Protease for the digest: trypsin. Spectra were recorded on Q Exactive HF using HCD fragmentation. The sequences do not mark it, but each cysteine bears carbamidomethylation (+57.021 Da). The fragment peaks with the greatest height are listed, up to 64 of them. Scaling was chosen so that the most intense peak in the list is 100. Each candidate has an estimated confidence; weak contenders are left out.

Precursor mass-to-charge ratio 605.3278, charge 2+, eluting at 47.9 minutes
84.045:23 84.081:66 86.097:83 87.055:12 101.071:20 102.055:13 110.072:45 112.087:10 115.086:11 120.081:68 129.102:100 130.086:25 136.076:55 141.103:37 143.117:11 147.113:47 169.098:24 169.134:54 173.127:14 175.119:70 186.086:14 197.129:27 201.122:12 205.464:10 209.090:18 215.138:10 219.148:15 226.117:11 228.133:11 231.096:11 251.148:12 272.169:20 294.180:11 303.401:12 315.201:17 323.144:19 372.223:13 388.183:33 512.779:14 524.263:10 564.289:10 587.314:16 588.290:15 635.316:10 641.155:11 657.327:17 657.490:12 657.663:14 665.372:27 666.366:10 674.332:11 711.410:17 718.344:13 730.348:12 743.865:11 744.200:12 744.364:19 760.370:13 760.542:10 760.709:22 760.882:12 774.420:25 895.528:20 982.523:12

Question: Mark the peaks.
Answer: 84.045 imm(E-H2O) | 84.081 imm(K-NH3) | 86.097 imm(L/I) | 101.071 imm(Q) | 102.055 imm(E) | 110.072 imm(H) | 120.081 imm(F) | 129.102 y1-H2O | 130.086 y1-NH3 | 147.113 y1 | 186.086 b2 | 294.180 y2 | 323.144 b3 | 512.779 y8 2+ | 524.263 y4

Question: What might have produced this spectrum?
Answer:
1) GQHLHLETFK | secure, 99%

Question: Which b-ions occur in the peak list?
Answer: b2 and b3.

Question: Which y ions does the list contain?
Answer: y1, y2, y4 and y8.

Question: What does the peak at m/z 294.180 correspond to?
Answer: The m/z 294.180 peak is y2, meaning the last 2 residues (FK), charge 1+.